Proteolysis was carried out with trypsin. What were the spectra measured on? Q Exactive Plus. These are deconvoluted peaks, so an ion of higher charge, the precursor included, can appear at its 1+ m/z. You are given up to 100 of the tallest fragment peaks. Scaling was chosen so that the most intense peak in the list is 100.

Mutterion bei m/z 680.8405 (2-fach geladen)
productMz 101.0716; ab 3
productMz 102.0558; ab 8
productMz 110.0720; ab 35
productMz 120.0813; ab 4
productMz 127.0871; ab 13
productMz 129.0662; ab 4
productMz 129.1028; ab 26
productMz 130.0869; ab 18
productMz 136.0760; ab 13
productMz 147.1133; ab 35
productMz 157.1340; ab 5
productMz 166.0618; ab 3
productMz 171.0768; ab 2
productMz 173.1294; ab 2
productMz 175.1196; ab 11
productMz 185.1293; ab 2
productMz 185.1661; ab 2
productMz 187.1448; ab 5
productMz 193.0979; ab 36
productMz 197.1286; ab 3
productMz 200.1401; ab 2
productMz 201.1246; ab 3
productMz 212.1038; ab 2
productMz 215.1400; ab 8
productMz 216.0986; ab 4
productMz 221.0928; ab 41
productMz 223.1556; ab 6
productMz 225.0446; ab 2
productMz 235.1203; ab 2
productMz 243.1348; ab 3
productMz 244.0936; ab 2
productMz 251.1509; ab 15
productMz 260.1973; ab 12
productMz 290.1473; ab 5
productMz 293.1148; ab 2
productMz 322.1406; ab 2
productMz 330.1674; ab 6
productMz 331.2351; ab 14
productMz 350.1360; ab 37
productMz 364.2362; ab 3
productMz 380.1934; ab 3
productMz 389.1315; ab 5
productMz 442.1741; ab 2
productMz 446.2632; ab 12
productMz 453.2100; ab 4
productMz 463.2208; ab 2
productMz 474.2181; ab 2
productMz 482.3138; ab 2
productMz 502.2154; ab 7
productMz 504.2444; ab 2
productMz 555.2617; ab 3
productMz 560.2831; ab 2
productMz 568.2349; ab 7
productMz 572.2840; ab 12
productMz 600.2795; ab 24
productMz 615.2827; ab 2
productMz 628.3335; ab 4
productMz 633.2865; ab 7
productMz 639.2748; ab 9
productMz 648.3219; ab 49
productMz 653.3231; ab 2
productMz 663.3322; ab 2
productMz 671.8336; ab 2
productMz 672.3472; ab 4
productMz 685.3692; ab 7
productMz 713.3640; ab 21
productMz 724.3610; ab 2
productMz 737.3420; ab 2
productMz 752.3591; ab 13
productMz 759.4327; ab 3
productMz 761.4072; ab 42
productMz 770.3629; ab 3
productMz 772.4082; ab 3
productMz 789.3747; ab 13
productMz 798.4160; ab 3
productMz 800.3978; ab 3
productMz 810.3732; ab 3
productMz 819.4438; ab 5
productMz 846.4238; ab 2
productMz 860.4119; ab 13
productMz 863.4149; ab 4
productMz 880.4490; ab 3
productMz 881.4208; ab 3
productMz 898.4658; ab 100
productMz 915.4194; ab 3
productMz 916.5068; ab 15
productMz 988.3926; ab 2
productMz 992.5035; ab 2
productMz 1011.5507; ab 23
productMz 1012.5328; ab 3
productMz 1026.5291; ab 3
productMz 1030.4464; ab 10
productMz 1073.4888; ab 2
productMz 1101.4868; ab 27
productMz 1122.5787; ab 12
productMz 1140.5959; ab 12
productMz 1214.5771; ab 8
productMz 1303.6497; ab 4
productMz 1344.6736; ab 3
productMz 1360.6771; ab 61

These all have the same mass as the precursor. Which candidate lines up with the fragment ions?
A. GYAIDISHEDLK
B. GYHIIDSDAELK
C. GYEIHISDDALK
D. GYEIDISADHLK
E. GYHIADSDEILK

Candidate C.

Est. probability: 99%
Annotation:
- Imm-E, 102.0558
- Imm-H, 110.0720
- y1-18, 129.1028
- y1-17, 130.0869
- Imm-Y, 136.0760
- y1, 147.1133
- internal AL-28, 157.1340
- internal IS-28, 173.1294
- internal AL, 185.1293
- a2, 193.0979
- internal IS, 201.1246
- internal EI-28, 215.1400
- b2, 221.0928
- internal IH-28, 223.1556
- internal EI, 243.1348
- internal IH, 251.1509
- y2, 260.1973
- internal YE, 293.1148
- a3, 322.1406
- y3, 331.2351
- b3, 350.1360
- internal IHI, 364.2362
- internal EIH, 380.1934
- internal SDDA, 389.1315
- y4, 446.2632
- internal HISD, 453.2100
- b4, 463.2208
- a5, 572.2840
- b5, 600.2795
- y6, 648.3219
- p-18(2+), 671.8336
- a6, 685.3692
- b6, 713.3640
- y7, 761.4072
- b7, 800.3978
- y8-18, 880.4490
- y8, 898.4658
- b8, 915.4194
- y9, 1011.5507
- b9, 1030.4464
- a10, 1073.4888
- b10, 1101.4868
- y10-18, 1122.5787
- y10, 1140.5959
- b11, 1214.5771
- y11, 1303.6497
- p, 1360.6771